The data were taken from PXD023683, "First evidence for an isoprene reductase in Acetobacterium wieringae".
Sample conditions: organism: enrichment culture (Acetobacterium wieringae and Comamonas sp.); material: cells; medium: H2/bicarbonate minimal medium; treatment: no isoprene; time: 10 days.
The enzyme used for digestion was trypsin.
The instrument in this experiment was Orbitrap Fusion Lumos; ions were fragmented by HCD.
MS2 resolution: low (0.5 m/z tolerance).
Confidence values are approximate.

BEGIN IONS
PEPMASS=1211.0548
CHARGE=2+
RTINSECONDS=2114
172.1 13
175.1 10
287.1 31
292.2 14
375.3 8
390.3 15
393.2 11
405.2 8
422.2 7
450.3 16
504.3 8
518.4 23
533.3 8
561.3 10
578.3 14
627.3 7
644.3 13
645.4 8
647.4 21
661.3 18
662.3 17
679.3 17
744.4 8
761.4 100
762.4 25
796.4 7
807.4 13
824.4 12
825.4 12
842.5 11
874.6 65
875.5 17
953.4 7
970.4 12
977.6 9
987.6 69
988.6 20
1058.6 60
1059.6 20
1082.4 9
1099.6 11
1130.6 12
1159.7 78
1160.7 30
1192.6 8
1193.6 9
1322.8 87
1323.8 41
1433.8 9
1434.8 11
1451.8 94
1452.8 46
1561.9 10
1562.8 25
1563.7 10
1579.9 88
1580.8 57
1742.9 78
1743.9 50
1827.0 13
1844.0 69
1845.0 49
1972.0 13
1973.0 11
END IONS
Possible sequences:
  NGDYQTYQEYTALINEQSQR [0.99]
Modified residues: none
Precursor mass error: +2.9 ppm
Matched intensity: 90%
Cleavages seen: 17 of 19
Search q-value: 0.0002
Annotated peaks:
b2: 172.1
y1: 175.1
b3: 287.1
y3: 390.3
a4: 422.2
b4: 450.3
y4: 518.4
b5-17: 561.3
b5: 578.3
y5: 647.4
b6-18: 661.3
b6: 679.3
y6-17: 744.4
y6: 761.4
y6 iso1: 762.4
b7-18: 824.4
b7: 842.5
y7: 874.6
y7 iso1: 875.5
b8-17: 953.4
b8: 970.4
y16-18(2+): 977.6
y8: 987.6
y8 iso1: 988.6
y9: 1058.6
y9 iso1: 1059.6
b9-17: 1082.4
b9: 1099.6
y10: 1159.7
y10 iso1: 1160.7
y11: 1322.8
y11 iso1: 1323.8
y12-18: 1433.8
y12-17 or b12: 1434.8
y12: 1451.8
y12 iso1: 1452.8
y13-18: 1561.9
y13-17: 1562.8
y13-17 iso1: 1563.7
y13: 1579.9
y13 iso1: 1580.8
y14: 1742.9
y14 iso1: 1743.9
y15-17: 1827.0
y15: 1844.0
y15 iso1: 1845.0
y16: 1972.0
y16 iso1: 1973.0